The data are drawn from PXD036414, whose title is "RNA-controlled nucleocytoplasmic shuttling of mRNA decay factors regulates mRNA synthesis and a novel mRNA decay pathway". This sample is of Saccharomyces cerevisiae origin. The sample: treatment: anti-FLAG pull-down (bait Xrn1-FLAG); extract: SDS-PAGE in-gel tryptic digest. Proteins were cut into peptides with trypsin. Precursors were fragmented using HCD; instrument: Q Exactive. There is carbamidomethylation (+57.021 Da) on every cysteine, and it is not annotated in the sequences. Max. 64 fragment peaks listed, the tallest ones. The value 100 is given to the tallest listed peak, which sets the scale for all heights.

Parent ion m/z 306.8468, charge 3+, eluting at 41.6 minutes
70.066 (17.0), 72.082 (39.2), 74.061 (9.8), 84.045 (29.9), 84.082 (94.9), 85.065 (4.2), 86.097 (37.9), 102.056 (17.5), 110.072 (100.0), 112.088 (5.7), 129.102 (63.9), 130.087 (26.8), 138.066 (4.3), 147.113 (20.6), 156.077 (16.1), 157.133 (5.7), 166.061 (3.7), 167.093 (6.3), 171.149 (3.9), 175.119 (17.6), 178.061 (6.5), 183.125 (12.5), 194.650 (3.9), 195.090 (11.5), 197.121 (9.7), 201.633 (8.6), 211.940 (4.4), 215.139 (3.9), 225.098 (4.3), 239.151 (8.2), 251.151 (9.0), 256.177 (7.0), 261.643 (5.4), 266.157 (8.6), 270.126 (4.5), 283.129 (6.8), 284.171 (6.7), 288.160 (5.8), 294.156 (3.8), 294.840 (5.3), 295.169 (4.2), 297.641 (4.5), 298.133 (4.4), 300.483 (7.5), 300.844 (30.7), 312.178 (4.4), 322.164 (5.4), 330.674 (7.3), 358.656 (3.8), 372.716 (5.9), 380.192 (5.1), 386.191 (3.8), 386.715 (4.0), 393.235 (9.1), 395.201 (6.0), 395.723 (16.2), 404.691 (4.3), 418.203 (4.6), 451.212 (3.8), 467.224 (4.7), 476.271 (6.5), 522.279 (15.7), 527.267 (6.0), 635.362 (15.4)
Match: VRHEIHK (very strong, 98%)
Formula: C40H67N15O10; Theoretical neutral mass: 917.5195 Da; Error: -1.0 ppm; Cleavages seen: 5 of 6; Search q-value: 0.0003; Protein: U3 small nucleolar RNA-associated protein 15 (UTP15, Q04305); Organism: Saccharomyces cerevisiae; Residues the ladder does not order: V1-R2
Annotation:
ion	m/z
imm(V)	72.082
y_1^2+	74.061
imm(E-H2O)	84.045
imm(K-NH3)	84.082
imm(L/I)	86.097
imm(E)	102.056
imm(H)	110.072
imm(R-NH3)	112.088
y_1-H2O	129.102
y_1-NH3	130.087
y_1	147.113
b_3^2+	197.121
b_2-NH3	239.151
IH internal	251.151
b_2	256.177
b_4^2+	261.643
y_2	284.171
prec-H2O^3+	300.844
HEI internal	380.192
b_6^2+	386.715
b_3	393.235
b_4	522.279
b_5	635.362